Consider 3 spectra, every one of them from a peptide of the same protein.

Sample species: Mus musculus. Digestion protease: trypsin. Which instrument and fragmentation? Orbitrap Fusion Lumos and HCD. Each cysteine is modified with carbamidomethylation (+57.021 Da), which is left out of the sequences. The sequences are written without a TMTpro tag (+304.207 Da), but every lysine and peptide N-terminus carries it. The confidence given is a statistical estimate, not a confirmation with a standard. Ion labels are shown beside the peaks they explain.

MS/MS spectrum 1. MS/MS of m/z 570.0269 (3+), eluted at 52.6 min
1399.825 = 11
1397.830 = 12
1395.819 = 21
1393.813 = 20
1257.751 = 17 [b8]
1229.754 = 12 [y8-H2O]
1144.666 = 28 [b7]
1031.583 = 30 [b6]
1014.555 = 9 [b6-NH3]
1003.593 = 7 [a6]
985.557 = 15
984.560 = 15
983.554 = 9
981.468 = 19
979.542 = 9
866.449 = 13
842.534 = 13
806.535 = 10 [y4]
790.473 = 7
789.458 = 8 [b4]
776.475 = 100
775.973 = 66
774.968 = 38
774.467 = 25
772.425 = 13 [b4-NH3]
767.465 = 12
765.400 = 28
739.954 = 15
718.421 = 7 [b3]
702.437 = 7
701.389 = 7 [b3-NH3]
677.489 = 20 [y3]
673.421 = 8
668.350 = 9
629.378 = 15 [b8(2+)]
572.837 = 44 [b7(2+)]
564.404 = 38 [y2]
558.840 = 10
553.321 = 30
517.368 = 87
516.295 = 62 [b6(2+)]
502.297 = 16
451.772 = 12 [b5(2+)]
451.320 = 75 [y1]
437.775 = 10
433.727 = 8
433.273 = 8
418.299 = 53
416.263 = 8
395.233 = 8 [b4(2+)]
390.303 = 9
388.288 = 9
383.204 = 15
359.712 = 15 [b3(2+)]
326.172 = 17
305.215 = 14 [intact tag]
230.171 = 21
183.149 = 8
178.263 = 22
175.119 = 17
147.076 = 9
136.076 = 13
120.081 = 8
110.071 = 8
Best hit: RQEALELIK (prob. 99%)
Another precursor seems to contribute: LVPIDTPDHLQR (3+, m/z 570.00): 175.119 -> y1, 416.263 -> y3, 517.368 -> b2, 553.321 -> y4, 668.350 -> y5, 765.400 -> y6, 842.534 -> b5, 866.449 -> y7

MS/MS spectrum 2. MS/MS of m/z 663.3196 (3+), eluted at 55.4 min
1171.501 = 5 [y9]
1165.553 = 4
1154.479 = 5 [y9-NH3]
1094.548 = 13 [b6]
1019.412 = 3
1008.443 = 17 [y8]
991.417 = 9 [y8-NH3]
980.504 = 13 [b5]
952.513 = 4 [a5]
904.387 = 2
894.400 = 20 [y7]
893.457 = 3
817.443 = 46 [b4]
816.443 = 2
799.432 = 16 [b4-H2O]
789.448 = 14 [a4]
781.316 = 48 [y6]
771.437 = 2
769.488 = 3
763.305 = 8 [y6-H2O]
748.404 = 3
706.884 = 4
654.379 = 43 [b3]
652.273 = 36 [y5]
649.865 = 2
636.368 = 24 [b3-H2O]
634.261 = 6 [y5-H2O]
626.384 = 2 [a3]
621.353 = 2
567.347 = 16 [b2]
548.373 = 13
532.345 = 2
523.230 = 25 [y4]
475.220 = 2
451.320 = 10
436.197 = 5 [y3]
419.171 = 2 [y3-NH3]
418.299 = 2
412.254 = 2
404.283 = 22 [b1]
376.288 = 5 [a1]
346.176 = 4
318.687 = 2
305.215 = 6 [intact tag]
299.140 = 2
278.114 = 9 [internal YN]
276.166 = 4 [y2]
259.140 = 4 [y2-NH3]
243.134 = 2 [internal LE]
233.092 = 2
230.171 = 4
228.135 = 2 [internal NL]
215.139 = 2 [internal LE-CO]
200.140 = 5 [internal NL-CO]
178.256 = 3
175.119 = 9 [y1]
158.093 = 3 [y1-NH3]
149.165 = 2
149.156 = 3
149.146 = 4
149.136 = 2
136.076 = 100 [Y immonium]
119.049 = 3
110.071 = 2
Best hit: VYSYYNLEESCTR (prob. 99%)

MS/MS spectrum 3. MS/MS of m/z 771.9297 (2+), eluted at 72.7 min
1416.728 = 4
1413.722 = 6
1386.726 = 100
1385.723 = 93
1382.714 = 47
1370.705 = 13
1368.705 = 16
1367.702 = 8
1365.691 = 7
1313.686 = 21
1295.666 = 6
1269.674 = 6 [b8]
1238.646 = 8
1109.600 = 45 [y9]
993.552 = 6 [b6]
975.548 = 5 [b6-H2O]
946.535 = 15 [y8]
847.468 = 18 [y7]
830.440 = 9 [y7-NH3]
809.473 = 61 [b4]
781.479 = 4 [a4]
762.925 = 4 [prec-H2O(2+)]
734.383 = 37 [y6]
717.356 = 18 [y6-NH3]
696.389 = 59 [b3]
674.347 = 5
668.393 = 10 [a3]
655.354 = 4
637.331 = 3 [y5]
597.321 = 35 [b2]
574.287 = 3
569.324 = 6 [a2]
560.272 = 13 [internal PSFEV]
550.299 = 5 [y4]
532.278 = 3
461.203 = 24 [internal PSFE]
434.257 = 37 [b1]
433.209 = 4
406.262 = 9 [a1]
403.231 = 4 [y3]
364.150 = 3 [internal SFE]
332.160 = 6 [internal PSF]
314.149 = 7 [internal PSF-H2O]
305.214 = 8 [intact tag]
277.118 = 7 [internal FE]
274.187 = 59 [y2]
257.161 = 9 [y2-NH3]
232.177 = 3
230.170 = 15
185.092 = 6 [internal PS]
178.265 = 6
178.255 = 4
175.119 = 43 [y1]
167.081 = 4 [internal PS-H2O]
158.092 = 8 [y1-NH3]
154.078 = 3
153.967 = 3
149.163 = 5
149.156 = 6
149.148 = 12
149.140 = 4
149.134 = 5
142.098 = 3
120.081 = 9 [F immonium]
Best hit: EYVLPSFEVR (prob. 99%)

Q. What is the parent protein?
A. Complement C3 (C3, P01027).